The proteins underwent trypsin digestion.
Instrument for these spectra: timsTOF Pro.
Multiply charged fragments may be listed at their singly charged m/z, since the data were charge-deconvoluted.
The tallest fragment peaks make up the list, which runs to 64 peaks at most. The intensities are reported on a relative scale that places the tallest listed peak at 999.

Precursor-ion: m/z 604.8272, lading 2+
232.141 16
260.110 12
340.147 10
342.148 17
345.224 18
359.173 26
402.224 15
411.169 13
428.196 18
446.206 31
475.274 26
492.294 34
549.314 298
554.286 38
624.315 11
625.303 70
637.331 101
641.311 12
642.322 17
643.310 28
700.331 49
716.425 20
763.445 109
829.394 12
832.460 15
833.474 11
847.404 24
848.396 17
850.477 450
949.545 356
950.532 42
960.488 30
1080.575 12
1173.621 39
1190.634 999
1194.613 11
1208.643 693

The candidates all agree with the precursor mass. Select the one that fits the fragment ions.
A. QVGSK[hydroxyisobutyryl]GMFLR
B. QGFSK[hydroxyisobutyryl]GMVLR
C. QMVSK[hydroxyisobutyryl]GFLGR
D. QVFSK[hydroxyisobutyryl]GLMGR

Choice C, QMVSK[hydroxyisobutyryl]GFLGR. Totals of matched b and y ions: 1 for A, 1 for B, 12 for C and 2 for D.

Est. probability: 90%
Annotated peaks: 232.141: y2 | 260.110: b2 | 342.148: b3-NH3 | 345.224: y3 | 359.173: b3 | 428.196: b4-H2O | 446.206: b4 | 475.274: y8²⁺ | 492.294: y4 | 549.314: y5 | 642.322: b5-H2O | 643.310: b5-NH3 | 700.331: b6-NH3 | 763.445: y6 | 832.460: y7-H2O | 847.404: b7-NH3 | 850.477: y7 | 949.545: y8 | 960.488: b8-NH3 | 1080.575: y9 | 1208.643: parent